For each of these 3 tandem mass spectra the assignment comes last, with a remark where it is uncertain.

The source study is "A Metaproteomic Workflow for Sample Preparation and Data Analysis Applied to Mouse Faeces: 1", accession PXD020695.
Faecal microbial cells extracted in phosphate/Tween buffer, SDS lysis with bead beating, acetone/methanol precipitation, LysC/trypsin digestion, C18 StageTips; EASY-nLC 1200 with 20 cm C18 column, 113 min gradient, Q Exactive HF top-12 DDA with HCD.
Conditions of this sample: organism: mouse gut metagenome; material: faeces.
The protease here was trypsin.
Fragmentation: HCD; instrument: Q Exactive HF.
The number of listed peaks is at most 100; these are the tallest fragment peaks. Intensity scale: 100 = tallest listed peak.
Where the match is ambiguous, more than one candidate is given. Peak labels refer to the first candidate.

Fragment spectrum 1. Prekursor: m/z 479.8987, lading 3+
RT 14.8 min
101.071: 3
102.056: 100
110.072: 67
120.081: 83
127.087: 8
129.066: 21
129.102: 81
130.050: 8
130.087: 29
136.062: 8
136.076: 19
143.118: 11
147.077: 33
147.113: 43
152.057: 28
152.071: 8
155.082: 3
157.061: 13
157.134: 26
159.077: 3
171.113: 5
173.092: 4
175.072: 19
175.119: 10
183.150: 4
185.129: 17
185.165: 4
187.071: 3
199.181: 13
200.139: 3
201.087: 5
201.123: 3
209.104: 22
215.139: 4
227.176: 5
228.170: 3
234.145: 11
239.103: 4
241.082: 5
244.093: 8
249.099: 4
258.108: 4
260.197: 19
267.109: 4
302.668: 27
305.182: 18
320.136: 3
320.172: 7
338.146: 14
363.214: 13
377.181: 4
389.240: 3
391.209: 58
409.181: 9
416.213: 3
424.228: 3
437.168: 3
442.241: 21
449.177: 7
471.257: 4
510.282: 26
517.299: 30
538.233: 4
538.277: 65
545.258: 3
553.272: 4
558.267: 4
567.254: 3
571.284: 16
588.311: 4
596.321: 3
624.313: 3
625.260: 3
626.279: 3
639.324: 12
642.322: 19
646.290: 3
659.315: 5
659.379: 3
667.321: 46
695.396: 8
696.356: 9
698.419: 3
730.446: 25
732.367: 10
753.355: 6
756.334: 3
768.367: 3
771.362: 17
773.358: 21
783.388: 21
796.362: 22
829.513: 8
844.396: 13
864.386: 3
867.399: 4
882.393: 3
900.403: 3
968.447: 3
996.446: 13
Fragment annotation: immonium E (102.056), immonium F (120.081), y1-H2O (129.102), immonium H (110.072), b4 (538.277), b3 (391.209), b5 (667.321), y1 (147.113), y1-NH3 (130.087), a4 (510.282), b6 (796.362), internal HA (209.104), y4 (442.241), immonium Y (136.076), y6 (642.322), y3 (305.182), y7 (771.362), y5 (571.284), internal AEH (338.146), b8 (996.446), a3 (363.214), a5 (639.324), y2 (234.145), internal AEHA (409.181), b2 (320.172), y7-H2O (753.355), internal EA (201.087), b7 (867.399), y5-H2O (553.272), internal EH-H2O (249.099), y7-H2O++ (377.181), internal EH (267.109), internal EA-CO (173.092), internal AEH-H2O (320.136), a6 (768.367), b9++ (567.254), y4-H2O (424.228), y6-H2O (624.313), a8 (968.447), internal AS (159.077), y8-H2O (882.393), b11++ (646.290), y8 (900.403)
ID: RYAFEEAEHASK
Confidence in the match: moderate, 75%
Close rivals: something else (very low, 25%)

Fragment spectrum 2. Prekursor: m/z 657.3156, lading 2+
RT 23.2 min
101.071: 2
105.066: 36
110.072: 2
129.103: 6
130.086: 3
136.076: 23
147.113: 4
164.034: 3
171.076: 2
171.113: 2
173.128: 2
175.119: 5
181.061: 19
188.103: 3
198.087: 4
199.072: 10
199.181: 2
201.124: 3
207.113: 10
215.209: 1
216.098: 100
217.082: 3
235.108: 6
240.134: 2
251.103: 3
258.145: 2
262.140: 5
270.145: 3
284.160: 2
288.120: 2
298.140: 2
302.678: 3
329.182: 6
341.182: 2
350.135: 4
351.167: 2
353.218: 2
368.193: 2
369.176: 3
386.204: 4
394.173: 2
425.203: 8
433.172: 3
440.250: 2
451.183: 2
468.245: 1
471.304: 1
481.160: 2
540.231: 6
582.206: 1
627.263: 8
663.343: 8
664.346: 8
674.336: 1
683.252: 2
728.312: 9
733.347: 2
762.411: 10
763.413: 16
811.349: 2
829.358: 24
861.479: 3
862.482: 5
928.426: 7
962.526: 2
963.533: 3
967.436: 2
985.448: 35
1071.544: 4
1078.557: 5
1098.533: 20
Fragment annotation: b2 (216.098), y9 (985.448), y7 (829.358), immonium Y (136.076), y10 (1098.533), b2-NH3 (199.072), y6 (728.312), y3 (425.203), y5 (627.263), y8 (928.426), b3 (329.182), y4 (540.231), y1-H2O (129.103), y2 (262.140), b2-H2O (198.087), y1 (147.113), b4 (386.204), b4-NH3 (369.176), a2 (188.103), internal VT (201.124), y1-NH3 (130.086), internal IG (171.113), y9-H2O (967.436), b4-H2O (368.193), immonium Q (101.071), internal SDYD (481.160), internal GVT (258.145), internal VT-CO (173.128), internal GVT-H2O (240.134), y7-H2O (811.349), b5-NH3 (468.245)
ID: SQIGVTTSDYDK
Confidence in the match: moderate, 75%
Close rivals: something else (very low, 25%)

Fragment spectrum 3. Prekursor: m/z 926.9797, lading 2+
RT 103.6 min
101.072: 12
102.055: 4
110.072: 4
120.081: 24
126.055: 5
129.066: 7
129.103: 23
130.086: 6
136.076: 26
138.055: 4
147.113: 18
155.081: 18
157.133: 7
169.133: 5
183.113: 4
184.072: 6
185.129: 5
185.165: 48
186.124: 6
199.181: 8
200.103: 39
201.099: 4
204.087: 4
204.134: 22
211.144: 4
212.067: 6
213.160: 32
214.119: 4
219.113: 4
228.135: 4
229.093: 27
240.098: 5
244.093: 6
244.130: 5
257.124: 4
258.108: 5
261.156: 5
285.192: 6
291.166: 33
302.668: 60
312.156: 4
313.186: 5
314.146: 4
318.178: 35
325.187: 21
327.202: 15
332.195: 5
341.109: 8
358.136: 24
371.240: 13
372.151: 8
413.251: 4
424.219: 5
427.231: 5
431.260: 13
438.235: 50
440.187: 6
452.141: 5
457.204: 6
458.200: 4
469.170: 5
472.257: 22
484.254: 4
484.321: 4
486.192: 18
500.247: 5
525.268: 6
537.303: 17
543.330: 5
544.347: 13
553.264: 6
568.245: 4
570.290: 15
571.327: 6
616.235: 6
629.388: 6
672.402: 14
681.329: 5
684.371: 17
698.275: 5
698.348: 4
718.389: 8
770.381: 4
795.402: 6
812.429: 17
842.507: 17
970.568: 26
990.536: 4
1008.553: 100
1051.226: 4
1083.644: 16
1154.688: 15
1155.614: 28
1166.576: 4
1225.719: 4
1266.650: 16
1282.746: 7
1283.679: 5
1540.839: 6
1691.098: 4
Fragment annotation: y9 (1008.553), y4 (438.235), a2 (185.165), y3 (291.166), b2 (213.160), y10 (1155.614), immonium F (120.081), internal NNE (358.136), y1-H2O (129.103), y2 (204.134), internal QFPV (472.257), internal PVQ (325.187), y1 (147.113), internal NNEQ (486.192), y5 (537.303), y7 (812.429), y6 (684.371), y11-NH3 (1266.650), b3 (327.202), b5 (570.290), immonium Q (101.072), internal PVQFVF (718.389), internal NEQ (372.151), b5-NH3 (553.264), internal VNNE (457.204), y1-NH3 (130.086), y2-H2O (186.124), internal PVQFV (571.327), y7-NH3 (795.402), y11 (1283.679), b4-NH3 (424.219), b6 (698.348), y9-H2O (990.536), immonium E (102.055)
ID: IVNNEQFPVQFVFSGK
Confidence in the match: moderate, 75%
Close rivals: something else (very low, 25%)